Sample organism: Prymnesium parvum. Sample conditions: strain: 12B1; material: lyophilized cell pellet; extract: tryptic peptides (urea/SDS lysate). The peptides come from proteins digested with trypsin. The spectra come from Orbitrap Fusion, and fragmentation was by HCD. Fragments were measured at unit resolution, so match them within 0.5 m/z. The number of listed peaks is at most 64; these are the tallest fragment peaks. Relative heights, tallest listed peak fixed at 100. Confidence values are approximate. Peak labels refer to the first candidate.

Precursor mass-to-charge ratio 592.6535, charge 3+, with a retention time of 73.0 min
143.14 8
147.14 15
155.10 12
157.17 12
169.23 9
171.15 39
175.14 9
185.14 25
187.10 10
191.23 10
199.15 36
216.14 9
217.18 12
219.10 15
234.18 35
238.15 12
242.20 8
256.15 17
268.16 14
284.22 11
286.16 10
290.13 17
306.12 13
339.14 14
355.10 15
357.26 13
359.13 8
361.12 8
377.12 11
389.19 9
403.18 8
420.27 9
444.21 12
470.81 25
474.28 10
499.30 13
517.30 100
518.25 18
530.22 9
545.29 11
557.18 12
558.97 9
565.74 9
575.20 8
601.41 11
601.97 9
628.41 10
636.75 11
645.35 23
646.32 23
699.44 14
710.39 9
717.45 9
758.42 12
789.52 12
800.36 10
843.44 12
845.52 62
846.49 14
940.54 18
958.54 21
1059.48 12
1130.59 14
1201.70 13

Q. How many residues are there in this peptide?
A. Length: 18 residues.

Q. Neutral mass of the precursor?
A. 1774.939 Da, obtained as 3 × (m/z − 1.00728).

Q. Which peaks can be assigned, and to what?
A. 147.14 y1; 171.15 a2; 199.15 b2; 216.14 y2-H2O; 217.18 y2-NH3; 234.18 y2; 268.16 b3-H2O; 286.16 b3; 339.14 b4-H2O; 357.26 b4; 359.13 b8^2; 403.18 y4-NH3; 420.27 y4; 474.28 y14^3; 499.30 y5-H2O; 517.30 y5; 518.25 y5 13C; 530.22 y10^2; 575.20 b6; 601.41 y12^2; 636.75 y13^2; 645.35 y6; 710.39 y14^2; 717.45 b8; 758.42 y7; 789.52 y16^2; 845.52 y8; 846.49 y8 13C; 940.54 y9-H2O; 958.54 y9; 1059.48 y10; 1130.59 y11; 1201.70 y12

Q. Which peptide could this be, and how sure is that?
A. TPSAFAAATISLKPGESK (0.99)

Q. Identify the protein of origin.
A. Uncharacterized protein (AB1Y20_020885, A0AB34JUU1), residues 357 to 374.

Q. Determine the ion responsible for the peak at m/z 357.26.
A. m/z 357.26, ion b4, the first 4 residues (TPSA), charge 1+.

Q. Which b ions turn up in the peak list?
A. b2, b3, b4, b6 and b8.